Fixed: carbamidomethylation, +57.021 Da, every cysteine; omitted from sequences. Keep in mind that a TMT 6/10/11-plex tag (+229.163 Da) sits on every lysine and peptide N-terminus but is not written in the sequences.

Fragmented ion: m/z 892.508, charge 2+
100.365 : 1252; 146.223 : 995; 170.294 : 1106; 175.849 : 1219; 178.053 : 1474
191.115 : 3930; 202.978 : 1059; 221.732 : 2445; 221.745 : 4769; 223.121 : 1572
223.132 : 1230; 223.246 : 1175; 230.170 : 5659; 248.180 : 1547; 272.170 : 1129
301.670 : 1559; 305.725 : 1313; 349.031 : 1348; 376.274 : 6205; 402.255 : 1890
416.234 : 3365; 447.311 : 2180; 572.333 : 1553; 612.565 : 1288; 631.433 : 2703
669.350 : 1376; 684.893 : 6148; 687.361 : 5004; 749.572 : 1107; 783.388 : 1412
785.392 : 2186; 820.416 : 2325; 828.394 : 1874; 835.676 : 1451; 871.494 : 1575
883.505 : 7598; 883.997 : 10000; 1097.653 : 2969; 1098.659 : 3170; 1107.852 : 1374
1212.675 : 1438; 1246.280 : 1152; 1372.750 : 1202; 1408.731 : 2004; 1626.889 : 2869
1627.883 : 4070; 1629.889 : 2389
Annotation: 376.274 = y1 +K; 447.311 = y2 +A; 631.433 = y4 +AL; 1097.653 = y8; 1212.675 = y9 +D; 684.893 = y10^2 +R; 416.234 = b2 +AD; 572.333 = b3 +R; 687.361 = b4 +D; 669.350 = b10^2; 1408.731 = b11 +A; 883.505 = precursor-H2O^2; 883.997 = precursor-NH3^2; 230.170 = cleaved tag; 1098.659 = y8 isotope
Ranking:
- ADRDHLSEALAK (strong)
Elemental formula: C71[13C]8H132N20[15N]2O24 | Calculated mass: 1782.9994 Da | Explained intensity: 52% | Bonds covered: 6 of 11 | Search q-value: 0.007 | From protein: Elongation factor G (fusA, A0A6P1ZH09) | Organism: Oceanidesulfovibrio marinus | Residues the ladder does not order: A1-D2, H5-E8, A9-L10

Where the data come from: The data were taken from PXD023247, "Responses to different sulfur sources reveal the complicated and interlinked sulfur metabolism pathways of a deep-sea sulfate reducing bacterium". The material is from Oceanidesulfovibrio marinus. Experimental condition: run type: fraction series; strain: CS1; material: cells. Digestion was done with trypsin. The instrument was Q Exactive Plus, and the fragmentation method was HCD.